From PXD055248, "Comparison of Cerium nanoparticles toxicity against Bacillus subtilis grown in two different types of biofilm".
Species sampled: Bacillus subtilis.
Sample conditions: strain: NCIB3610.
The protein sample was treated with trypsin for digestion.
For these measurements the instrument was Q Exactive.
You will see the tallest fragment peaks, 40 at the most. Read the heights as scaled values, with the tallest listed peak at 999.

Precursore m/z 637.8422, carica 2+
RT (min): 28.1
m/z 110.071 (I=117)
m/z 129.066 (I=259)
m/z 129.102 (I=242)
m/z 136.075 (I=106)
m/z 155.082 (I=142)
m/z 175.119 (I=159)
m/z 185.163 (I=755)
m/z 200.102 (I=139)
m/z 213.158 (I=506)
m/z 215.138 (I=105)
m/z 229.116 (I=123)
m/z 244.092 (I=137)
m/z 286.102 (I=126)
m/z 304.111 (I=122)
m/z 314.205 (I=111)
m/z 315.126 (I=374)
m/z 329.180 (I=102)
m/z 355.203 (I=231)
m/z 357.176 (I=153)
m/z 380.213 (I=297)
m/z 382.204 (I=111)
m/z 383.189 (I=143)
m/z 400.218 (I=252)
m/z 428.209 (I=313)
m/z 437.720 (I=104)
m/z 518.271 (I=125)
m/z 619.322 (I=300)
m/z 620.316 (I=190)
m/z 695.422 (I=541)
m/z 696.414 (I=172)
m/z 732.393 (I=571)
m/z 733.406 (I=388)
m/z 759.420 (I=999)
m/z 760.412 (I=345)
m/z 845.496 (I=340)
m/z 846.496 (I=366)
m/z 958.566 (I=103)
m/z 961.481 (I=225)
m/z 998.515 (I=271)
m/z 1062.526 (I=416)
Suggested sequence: VLTSDPGM[Oxidation]GIIR
How sure: very likely
Elemental formula: C54H95N15O18S
Monoisotopic mass: 1273.6700 Da
Precursor error: -0.1 ppm
Explained intensity: 39%
Bond coverage: 5 of 11
Protein: Urocanate hydratase (hutU, P25503)
Observed mass: 1273.670 Da
Identified fragments: {"y1": 175.119, "y7": 759.420, "y7 2+": 380.213, "y8 2+": 437.720, "y9": 961.481, "y10": 1062.526, "b2": 213.158, "b3": 314.205, "y7-CH4SO": 695.422, "a2": 185.163}